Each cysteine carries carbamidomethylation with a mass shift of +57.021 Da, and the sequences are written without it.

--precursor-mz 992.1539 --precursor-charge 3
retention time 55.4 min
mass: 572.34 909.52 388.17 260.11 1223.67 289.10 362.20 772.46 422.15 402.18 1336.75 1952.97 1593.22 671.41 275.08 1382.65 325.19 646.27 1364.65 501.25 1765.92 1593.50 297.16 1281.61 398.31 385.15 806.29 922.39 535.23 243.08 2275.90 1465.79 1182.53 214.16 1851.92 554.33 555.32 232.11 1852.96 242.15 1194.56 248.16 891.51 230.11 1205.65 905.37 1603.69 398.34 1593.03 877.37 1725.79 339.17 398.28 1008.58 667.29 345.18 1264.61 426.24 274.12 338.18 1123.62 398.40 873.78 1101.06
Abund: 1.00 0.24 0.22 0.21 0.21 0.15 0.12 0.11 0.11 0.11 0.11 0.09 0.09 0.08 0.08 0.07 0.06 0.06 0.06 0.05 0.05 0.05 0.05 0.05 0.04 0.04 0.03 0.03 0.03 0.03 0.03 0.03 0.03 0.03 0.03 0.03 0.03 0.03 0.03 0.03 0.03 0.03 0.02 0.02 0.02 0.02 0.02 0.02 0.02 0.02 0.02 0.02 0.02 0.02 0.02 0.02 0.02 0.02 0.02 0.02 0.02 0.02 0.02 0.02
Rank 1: VCQLCNFVTSGNEEITNVHTVPINTK
Assignment confidence: 99%
Modifications: only the fixed ones; Share of listed intensity explained: 74%; Bond coverage: 14 of 25; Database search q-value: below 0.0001; Protein: Clathrin light chain (A0A3Q0KCU0); Protein positions: 134-159; Neutral mass: 2973.440 Da
Fragment matches: y2 = 248.16; y3 = 362.20; y5 = 572.34; y6 = 671.41; y7 = 772.46; y8 = 909.52; y9 = 1008.58; y11 = 1223.67; y12 = 1336.75; y16 = 1765.92; b2 = 260.11; b3 = 388.17; b4 = 501.25; b7 = 922.39; y3-NH3 = 345.18; y5-H2O = 554.33; y5-NH3 = 555.32; y8-H2O = 891.51; b7-NH3 = 905.37; a2 = 232.11; int. QL-CO = 214.16; int. QL = 242.15; int. LC = 274.12; int. CN = 275.08; int. CQ = 289.10; int. PIN = 325.19; int. VHT = 338.18; int. CQL = 402.18; int. CNF = 422.15; int. PINT = 426.24; int. LCNF = 535.23

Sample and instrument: Species sampled: Schistosoma mansoni. Recorded for this sample: material: esophageal fragment; time: adult, 45 days after mouse infection. Protease for the digest: trypsin.